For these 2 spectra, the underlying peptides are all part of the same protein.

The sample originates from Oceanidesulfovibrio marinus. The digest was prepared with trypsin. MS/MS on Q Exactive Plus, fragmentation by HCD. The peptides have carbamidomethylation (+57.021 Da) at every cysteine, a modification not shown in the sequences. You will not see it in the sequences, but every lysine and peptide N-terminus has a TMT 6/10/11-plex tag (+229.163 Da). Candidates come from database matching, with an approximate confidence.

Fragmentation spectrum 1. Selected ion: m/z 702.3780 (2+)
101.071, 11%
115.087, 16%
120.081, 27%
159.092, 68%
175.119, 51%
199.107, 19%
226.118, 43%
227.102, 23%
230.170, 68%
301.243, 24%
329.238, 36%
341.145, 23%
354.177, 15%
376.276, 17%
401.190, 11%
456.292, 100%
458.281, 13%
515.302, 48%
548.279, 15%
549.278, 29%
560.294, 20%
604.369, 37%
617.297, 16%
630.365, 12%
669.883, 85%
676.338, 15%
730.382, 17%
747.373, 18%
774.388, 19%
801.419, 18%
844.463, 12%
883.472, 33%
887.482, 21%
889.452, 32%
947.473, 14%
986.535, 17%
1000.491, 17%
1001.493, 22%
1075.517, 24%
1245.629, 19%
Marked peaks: 175.119 [y1] | 560.294 [y5] | 889.452 [y8] | 1075.517 [y10] | 329.238 [b1] | 515.302 [b3] | 844.463 [b6] | 986.535 [b8] | 401.190 [y3-17] | 301.243 [a1] | 159.092 [Imm-W] | 230.170 [cleaved tag]
Suggested sequence: VADISQ(deam)AAWGR
P(correct): 98%

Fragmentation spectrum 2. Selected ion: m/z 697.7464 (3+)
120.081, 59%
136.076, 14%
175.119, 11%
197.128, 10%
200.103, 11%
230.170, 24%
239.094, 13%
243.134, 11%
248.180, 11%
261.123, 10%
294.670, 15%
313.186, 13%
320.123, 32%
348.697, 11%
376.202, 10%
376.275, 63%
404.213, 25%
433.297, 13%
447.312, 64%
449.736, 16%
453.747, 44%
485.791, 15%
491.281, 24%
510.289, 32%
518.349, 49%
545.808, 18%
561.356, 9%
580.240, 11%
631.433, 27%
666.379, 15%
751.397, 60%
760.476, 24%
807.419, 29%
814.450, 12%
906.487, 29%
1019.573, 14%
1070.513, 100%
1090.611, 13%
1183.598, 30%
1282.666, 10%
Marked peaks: 376.275 [y1] | 447.312 [y2] | 518.349 [y3] | 631.433 [y4] | 760.476 [y5] | 807.419 [b5] | 906.487 [b6] | 1019.573 [b7] | 1090.611 [b8] | 313.186 [internal-LAQ] | 120.081 [Imm-F] | 230.170 [cleaved tag]
Suggested sequence: SFTNQVLAQLELAAK
P(correct): 99%

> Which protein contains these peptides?
Adenosylhomocysteinase (ahcY, A0A6P1ZNC1).

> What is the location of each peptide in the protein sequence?
VADISQAAWGR (17-27), SFTNQVLAQLELAAK (408-422).

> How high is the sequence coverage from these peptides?
Coverage = 26/477 residues = 5%.